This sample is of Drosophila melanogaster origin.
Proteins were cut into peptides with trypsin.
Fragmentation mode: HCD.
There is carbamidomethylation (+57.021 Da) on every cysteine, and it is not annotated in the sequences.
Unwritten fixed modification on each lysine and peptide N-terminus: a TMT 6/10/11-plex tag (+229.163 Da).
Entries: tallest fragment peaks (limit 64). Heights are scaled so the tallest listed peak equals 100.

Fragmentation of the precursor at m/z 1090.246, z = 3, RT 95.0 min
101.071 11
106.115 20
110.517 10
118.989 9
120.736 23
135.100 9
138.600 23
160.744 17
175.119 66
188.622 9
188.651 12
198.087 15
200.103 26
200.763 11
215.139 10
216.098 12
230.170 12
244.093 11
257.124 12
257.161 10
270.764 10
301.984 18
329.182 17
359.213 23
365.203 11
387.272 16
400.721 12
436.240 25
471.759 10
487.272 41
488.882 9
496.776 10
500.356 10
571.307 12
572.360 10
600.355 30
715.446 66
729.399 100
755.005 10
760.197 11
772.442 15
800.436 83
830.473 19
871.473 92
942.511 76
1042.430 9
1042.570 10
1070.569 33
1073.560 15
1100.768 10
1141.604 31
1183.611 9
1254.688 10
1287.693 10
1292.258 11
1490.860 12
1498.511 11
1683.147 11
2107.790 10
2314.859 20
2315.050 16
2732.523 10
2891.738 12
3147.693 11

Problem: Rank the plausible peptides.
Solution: EQLEAAAQALLGSDQQVLTNEDGSALLVR (prob. 0.99)

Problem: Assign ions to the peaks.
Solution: b4 at 729.399; b6 at 871.473; b5 at 800.436; b7 at 942.511; y7 at 715.446; y1 at 175.119; b2 at 487.272; b8 at 1070.569; b9 at 1141.604; b3 at 600.355; internal AQ at 200.103; b1 at 359.213; y8 at 830.473; internal LTN at 329.182; y3 at 387.272; y10 at 1073.560; internal TN-H2O at 198.087; a5 at 772.442; whole tag at 230.170; internal QQ at 257.124; internal TN at 216.098; internal DQ at 244.093; immonium Q at 101.071; b10 at 1254.688; y4 at 500.356; y2-NH3 at 257.161; y12 at 1287.693; a8 at 1042.570; a3 at 572.360; internal LT at 215.139